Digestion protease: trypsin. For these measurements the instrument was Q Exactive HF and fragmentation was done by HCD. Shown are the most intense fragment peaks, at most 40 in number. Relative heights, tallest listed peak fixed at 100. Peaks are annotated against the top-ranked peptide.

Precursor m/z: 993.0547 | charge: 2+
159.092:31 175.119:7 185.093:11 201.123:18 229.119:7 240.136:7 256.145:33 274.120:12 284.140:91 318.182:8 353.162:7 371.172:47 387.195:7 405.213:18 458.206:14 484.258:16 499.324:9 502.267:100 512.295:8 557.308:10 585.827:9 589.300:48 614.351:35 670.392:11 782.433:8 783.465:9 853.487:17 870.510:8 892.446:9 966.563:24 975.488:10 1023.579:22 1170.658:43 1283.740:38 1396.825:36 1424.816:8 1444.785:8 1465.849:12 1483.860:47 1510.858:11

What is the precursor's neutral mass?
From (m/z − 1.00728) × 2 we get 1984.095 Da.

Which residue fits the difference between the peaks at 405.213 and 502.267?
Observed difference: 97.054. Matching residue: proline (P). Residue mass: 97.053.

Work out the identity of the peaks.
* 405.21 = y3
* 502.27 = y4
* 589.30 = y5
* 499.32 = b5
* 614.35 = b6
* 782.43 = b8
* 853.49 = b9
* 966.56 = b10
* 1023.58 = b11
* 512.30 = b11^2
* 1170.66 = b12
* 585.83 = b12^2
* 1283.74 = b13
* 1396.83 = b14
* 1483.86 = b15
* 201.12 = y2-H2O
* 484.26 = y4-H2O
* 1465.85 = b15-H2O
* 185.09 = SP internal
* 240.14 = PAA internal
* 256.15 = PW-CO internal
* 274.12 = WS internal
* 284.14 = PW internal
* 318.18 = LGF internal
* 353.16 = SPW-H2O internal
* 371.17 = SPW internal
* 458.21 = SPWS internal
* 557.31 = PAALGF internal
* 159.09 = imm. W

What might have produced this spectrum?
KVSLADPAALGFIISPWSL 99%

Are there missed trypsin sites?
Uncut after K1; total 1.

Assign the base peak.
The peak at m/z 502.267 belongs to y4, i.e. the last 4 residues (PWSL), charge 1+.

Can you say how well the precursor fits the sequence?
Taking 993.0590 as the calculated m/z, the error equals -4.3 ppm.

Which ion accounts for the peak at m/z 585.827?
The peak at m/z 585.827 is b12^2: the first 12 residues (KVSLADPAALGF), charge 2+.